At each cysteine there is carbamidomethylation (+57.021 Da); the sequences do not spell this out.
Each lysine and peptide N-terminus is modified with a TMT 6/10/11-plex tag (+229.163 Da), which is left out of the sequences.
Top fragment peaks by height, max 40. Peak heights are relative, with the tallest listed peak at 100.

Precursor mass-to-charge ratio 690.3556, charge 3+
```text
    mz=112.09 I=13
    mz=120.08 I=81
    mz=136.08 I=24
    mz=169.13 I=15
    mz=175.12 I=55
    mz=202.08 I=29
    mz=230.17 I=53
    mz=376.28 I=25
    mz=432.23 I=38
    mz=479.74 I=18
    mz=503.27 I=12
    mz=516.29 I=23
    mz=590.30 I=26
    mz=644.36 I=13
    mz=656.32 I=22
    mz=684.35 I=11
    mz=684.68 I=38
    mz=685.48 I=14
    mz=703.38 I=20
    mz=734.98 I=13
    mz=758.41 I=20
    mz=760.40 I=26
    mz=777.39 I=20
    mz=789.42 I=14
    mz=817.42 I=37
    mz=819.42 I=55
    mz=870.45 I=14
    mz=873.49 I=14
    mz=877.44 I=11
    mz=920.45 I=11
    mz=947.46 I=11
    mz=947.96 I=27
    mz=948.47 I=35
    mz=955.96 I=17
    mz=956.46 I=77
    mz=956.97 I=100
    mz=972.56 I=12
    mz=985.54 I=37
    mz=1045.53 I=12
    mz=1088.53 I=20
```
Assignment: SDASLNFPVEIEVQNR with a sodium ion in place of a proton (+21.982 Da); the site is not settled
Probability: 0.90
Ions assigned: 112.09 -> imm. R-NH3 | 120.08 -> imm. F | 175.12 -> y1 | 230.17 -> tag ion | 432.23 -> b2 | 503.27 -> b3 | 516.29 -> y4 | 590.30 -> b4 | 684.35 -> p-H2O^3 | 684.68 -> p-NH3^3 | 703.38 -> b5 | 758.41 -> y6 | 817.42 -> b6 | 819.42 -> y14^2 | 1088.53 -> y9-NH3

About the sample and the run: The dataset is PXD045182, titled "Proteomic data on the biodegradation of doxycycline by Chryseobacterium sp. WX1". The sample under study is from Chryseobacterium sp. P567. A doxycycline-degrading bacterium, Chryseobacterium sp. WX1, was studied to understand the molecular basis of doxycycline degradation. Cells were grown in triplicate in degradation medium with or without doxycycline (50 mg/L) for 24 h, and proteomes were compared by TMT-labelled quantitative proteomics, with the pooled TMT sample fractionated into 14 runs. Recorded for this sample: strain: WX1; material: cells; time: 24 h; medium: doxycycline degradation medium. Protease: trypsin. The instrument in this experiment was Orbitrap Exploris 480; ions were fragmented by HCD.